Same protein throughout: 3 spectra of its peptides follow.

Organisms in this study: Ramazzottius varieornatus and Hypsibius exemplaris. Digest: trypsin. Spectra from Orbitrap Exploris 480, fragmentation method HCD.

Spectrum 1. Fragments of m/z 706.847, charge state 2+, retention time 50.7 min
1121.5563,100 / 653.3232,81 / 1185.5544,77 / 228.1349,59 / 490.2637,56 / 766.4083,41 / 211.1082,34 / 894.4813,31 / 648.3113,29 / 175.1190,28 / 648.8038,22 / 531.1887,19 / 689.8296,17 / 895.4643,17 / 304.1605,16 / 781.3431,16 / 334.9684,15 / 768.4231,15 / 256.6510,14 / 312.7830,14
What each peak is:
- 175.1190: y1
- 211.1082: b2-NH3
- 228.1349: b2
- 304.1605: y2
- 490.2637: y4
- 648.3113: y11-H2O^2
- 648.8038: y11-NH3^2
- 653.3232: y5
- 766.4083: y6
- 894.4813: y7
- 1121.5563: y10-CH4SO
- 1185.5544: y10
Putative peptide: VQGSM(ox)QLYSVER
How sure: 99%
Alternative assignments: nothing close

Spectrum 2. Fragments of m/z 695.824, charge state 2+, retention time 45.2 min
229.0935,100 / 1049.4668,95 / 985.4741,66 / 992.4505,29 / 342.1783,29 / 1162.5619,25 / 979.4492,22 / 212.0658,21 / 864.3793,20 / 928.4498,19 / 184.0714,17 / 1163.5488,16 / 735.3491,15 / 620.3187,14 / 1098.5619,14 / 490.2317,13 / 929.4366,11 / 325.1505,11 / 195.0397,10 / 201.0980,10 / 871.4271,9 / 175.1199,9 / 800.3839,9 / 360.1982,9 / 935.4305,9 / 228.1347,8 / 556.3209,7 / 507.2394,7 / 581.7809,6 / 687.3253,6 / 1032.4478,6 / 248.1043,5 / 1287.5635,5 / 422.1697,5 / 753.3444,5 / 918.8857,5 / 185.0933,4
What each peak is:
- 175.1199: y1
- 201.0980: a2
- 212.0658: b2-NH3
- 228.1347: int(NL)
- 229.0935: b2
- 325.1505: b3-NH3
- 342.1783: b3
- 360.1982: y3
- 507.2394: y4
- 556.3209: y5-CH4SO
- 581.7809: y11^2
- 620.3187: y5
- 735.3491: y6
- 864.3793: y7
- 871.4271: y8-CH4SO
- 928.4498: y9-CH4SO
- 935.4305: y8
- 985.4741: y10-CH4SO
- 992.4505: y9
- 1032.4478: y10-NH3
- 1049.4668: y10
- 1098.5619: y11-CH4SO
- 1162.5619: y11
Putative peptide: NNLGGAEDLM(ox)GQR
How sure: 99%
Alternative assignments: nothing close

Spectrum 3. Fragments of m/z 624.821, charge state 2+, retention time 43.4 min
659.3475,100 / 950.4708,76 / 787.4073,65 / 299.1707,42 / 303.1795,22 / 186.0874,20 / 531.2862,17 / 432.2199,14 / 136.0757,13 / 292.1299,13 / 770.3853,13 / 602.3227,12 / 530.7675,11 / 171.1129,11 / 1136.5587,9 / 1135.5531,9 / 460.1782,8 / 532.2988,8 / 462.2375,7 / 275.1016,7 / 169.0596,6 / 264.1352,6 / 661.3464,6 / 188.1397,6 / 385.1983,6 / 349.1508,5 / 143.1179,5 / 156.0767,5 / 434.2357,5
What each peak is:
- 136.0757: Imm-Y
- 143.1179: a2
- 171.1129: b2
- 186.0874: int(GQ)
- 264.1352: int(QY-CO)
- 292.1299: int(QY)
- 299.1707: b3
- 303.1795: y3
- 349.1508: int(GQY)
- 385.1983: y8-H2O^2
- 432.2199: y4
- 462.2375: b4
- 530.7675: y10-H2O^2
- 531.2862: y5
- 602.3227: y6
- 659.3475: y7
- 770.3853: y8-NH3
- 787.4073: y8
- 950.4708: y9
- 1135.5531: y11
- 1136.5587: y11 iso1
Putative peptide: LGQYQGAVEGAR
How sure: 99%
Alternative assignments: nothing close

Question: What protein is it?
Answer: Clathrin heavy chain (BV898_03990, A0A1W0X496, Hypsibius exemplaris).